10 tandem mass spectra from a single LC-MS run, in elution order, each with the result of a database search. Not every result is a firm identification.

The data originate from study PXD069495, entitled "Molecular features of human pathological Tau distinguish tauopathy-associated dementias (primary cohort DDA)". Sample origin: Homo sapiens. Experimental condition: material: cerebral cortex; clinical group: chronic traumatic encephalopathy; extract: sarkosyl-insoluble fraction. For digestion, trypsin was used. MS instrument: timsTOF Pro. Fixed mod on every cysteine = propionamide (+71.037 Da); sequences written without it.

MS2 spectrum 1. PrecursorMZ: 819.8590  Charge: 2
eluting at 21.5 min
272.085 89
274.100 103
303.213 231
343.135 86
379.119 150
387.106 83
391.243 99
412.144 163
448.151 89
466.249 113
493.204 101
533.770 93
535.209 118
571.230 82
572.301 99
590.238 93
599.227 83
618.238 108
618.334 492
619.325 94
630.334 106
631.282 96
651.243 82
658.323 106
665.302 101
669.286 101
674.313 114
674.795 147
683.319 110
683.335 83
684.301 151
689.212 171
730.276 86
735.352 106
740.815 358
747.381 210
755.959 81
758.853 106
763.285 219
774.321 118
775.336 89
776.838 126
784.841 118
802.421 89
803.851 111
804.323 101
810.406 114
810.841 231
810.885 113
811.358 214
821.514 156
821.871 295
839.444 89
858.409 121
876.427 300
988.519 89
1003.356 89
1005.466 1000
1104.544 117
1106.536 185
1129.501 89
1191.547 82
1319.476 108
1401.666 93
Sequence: SADCSVEEEPW(+31.99)KR
Certainty: probable
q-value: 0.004; Residues the ladder does not order: S1-A2, P10-W11, K12-R13
Annotated peaks:
303.213  y2+
618.334  y4+
747.381  y5+
876.427  y6+
1005.466  y7+
1104.544  y8+
1191.547  y9+
683.319  y10++
740.815  y11++
274.100  b3+
448.151  b4+
763.285  b7+
858.409  y6-H2O+
674.313  y10-H2O++
674.795  y10-NH3++
1003.356  b9-H2O+
810.841  parent-H2O++
811.358  parent-NH3++

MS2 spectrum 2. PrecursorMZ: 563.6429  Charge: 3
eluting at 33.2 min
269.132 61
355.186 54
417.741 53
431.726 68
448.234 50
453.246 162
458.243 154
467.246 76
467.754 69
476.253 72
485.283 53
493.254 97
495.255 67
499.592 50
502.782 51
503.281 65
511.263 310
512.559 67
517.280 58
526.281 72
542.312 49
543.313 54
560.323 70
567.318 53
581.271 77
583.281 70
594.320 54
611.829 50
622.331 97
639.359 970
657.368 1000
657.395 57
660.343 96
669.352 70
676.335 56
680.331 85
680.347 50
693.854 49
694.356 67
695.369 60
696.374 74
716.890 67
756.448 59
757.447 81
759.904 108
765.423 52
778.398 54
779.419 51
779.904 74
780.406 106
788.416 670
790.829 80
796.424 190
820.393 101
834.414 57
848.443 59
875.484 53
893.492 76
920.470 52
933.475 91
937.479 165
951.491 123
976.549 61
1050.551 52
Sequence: no reliable match

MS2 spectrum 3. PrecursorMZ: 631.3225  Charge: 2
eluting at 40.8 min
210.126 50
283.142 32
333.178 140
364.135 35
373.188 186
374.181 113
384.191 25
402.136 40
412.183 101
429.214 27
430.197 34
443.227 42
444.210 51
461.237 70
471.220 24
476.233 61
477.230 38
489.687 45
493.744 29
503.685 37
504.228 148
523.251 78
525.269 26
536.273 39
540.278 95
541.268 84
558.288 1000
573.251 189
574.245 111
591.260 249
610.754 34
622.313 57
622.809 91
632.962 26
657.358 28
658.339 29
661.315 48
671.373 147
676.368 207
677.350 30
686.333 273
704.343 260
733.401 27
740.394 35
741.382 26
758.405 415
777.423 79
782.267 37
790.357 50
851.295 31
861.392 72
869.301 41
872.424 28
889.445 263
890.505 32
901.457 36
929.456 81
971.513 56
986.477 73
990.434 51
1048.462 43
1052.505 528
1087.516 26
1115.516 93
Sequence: no confident match

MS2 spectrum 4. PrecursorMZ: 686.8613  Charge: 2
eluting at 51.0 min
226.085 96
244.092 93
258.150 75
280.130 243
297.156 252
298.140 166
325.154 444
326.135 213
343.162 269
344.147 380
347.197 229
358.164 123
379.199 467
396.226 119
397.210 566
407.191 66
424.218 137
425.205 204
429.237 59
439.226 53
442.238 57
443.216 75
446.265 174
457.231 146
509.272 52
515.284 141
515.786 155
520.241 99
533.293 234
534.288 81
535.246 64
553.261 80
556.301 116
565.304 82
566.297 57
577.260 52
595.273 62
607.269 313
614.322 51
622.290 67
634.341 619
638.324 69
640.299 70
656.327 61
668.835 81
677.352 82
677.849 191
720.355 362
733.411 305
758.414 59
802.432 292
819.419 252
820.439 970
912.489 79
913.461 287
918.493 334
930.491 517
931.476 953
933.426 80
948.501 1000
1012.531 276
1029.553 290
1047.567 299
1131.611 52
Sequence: no peptide assigned

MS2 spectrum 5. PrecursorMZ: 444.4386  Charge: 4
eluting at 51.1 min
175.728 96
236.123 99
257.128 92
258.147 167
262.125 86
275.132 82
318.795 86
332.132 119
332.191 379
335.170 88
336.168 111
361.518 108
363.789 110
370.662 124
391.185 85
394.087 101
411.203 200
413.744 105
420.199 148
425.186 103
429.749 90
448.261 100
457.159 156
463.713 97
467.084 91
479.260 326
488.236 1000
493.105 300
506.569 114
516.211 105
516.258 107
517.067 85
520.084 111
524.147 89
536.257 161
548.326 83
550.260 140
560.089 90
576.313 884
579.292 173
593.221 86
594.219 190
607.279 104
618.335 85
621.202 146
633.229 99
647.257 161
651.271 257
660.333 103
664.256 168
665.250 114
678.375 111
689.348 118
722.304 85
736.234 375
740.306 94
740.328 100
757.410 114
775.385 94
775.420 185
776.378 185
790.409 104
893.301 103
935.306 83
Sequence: LLDPEDISVDHPDEK + an iron(III) ion in place of three protons (+52.911 Da) (site open)
Certainty: probable
Annotated peaks:
391.185  y3+
488.236  y4+
740.328  y6+
370.662  y6++
420.199  y7++
463.713  y8++
621.202  b5+
736.234  b6+
258.147  y2-H2O+
607.279  y5-H2O+
722.304  y6-H2O+

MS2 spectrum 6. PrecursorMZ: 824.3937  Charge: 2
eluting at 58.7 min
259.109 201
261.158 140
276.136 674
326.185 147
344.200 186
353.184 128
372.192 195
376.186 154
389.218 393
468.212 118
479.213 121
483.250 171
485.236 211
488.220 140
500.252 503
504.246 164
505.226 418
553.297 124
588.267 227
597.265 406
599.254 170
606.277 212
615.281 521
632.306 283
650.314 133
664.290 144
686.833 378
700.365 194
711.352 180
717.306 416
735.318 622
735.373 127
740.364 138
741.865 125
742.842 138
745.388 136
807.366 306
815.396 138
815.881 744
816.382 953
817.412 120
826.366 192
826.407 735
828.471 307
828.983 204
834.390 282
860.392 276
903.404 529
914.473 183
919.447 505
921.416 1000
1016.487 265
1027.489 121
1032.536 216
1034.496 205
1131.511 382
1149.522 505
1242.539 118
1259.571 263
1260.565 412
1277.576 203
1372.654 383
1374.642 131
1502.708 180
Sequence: FQIQDIS(-18.01)VETEDNK
Certainty: possible
Lower-ranked matches: FQIQDISVET(-18.01)EDNK (unlikely); FQIQDISVE(-18.01)TEDNK (unlikely)
Positional isomers that this scan does not fully resolve.
Annotated peaks, assuming the first:
261.158  y2+
376.186  y3+
505.226  y4+
606.277  y5+
735.318  y6+
834.390  y7+
903.404  y8+
1016.487  y9+
1131.511  y10+
1259.571  y11+
1372.654  y12+
686.833  y12++
276.136  b2+
389.218  b3+
632.306  b5+
745.388  b6+
588.267  y5-H2O+
717.306  y6-H2O+
816.382  y7-H2O+
1242.539  y11-NH3+
741.865  y13-H2O++
259.109  b2-NH3+
372.192  b3-NH3+
500.252  b4-NH3+
615.281  b5-NH3+
815.396  parent-H2O++
815.881  parent-NH3++
485.236  internal QIQD

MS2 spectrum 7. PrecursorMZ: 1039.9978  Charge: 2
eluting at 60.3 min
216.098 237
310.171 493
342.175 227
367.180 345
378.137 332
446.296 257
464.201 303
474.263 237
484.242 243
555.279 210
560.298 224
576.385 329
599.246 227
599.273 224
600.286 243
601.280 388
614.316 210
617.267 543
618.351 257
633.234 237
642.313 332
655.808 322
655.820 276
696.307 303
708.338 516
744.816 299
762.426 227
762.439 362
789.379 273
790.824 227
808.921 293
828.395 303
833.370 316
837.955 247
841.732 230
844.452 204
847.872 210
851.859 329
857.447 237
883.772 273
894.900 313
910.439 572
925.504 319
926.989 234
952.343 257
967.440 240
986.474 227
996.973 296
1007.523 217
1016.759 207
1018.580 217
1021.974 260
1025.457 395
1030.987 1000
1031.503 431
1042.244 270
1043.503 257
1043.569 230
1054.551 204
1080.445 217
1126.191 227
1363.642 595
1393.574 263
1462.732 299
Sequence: (+27.99)-IVSSSDVGHDEYSTQSLVK
Certainty: unlikely
Annotated peaks:
446.296  y4+
762.439  y7+
925.504  y8+
1054.551  y9+
1363.642  y12+
1462.732  y13+
789.379  y14++
617.267  b6+
910.439  b9+
1025.457  b10+
310.171  b3-H2O+
484.242  b5-H2O+
599.273  b6-H2O+
851.859  b16-H2O++
1030.987  parent-H2O++
1031.503  parent-NH3++

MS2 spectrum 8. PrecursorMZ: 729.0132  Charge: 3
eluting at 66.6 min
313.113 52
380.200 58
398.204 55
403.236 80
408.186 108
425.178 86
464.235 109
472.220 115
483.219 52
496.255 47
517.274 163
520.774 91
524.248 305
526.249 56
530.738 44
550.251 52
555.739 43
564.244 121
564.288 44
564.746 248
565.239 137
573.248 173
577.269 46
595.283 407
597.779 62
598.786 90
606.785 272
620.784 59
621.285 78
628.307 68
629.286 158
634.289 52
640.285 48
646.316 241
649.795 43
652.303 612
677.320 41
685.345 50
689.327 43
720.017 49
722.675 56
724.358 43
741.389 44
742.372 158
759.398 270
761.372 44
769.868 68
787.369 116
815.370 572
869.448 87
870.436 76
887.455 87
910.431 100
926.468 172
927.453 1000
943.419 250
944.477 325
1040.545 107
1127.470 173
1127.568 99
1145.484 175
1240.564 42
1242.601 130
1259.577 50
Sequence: unassigned

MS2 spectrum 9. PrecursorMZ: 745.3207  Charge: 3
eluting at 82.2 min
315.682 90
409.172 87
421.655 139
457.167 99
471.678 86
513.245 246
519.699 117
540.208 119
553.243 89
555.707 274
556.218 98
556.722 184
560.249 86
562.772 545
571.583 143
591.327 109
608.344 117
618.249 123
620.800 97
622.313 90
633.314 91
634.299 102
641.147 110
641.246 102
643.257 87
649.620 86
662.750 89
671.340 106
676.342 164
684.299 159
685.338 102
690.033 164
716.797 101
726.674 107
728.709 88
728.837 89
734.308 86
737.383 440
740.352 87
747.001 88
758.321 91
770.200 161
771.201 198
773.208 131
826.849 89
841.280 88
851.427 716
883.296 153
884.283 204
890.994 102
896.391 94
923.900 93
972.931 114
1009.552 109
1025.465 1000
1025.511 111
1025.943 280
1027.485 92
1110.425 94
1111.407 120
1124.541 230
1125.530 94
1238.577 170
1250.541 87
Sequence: GQCDLELINVCNENSLFK + an iron(III) ion in place of three protons (+52.911 Da) (site open)
Certainty: probable
Annotated peaks:
608.344  y5+
737.383  y6+
851.427  y7+
1025.465  y8+
513.245  y8++
1124.541  y9+
562.772  y9++
1238.577  y10+
676.342  y11++
641.147  b5+
770.200  b6+
883.296  b7+
1110.425  b9+

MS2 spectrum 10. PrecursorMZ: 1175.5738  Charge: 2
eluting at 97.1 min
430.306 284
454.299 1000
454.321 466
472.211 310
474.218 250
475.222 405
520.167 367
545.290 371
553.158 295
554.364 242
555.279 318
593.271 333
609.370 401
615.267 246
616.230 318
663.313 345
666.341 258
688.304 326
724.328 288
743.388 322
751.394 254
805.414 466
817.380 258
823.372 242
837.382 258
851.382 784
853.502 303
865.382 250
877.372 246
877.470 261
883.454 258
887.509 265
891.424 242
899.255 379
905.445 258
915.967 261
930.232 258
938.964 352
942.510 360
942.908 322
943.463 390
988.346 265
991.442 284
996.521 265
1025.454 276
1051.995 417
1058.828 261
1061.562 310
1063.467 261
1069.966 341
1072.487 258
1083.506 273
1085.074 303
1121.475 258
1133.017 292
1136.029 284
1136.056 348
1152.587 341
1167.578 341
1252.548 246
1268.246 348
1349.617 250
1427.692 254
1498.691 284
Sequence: DSTGLVN(+0.98)YLTDDLNTCVPLPK
Certainty: possible
Annotated peaks:
454.299  y4+
942.510  y8+
938.964  y16++
474.218  b5+
688.304  b7+
851.382  b8+
1152.587  y10-H2O+
555.279  b6-H2O+